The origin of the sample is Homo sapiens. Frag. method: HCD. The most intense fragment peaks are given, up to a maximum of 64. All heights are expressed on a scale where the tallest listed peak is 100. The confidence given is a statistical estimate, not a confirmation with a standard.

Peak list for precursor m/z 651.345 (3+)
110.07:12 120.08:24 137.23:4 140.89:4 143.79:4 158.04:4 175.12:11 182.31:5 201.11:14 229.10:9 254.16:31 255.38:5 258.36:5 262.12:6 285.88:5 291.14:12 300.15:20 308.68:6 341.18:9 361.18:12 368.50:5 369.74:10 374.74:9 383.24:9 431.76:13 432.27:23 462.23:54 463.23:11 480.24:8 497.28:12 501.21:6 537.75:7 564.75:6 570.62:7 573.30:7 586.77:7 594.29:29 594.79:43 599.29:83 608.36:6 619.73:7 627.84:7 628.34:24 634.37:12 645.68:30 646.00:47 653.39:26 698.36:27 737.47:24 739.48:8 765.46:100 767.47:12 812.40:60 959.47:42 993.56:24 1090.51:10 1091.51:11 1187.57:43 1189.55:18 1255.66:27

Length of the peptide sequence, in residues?
It contains 17 residues.

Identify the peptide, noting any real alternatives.
PRPLSTLPMFNVHTGER 99%

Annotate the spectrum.
immonium H 110.07 | immonium F 120.08 | y1 175.12 | int(PM-CO) 201.11 | int(PM) 229.10 | b2 254.16 | int(FN) 262.12 | y5-H2O++ 291.14 | y5++ 300.15 | y3 361.18 | b7++ 383.24 | b8++ 431.76 | y4 462.23 | y8++ 480.24 | b9++ 497.28 | y10++ 594.29 | y5 599.29 | b11++ 627.84 | b6-H2O 634.37 | prec-NH3+++ 645.68 | y6 698.36 | a7 737.47 | b7 765.46 | y7 812.40 | y8 959.47 | b9 993.56 | y9 1090.51 | y9 isotope 1091.51 | y10 1187.57

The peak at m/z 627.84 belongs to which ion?
The ion at m/z 627.84 is b11++, corresponding to the first 11 residues (PRPLSTLPMFN), charge 2+.

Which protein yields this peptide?
Alpha-sarcoglycan (SGCA, Q16586), residues 354 to 370.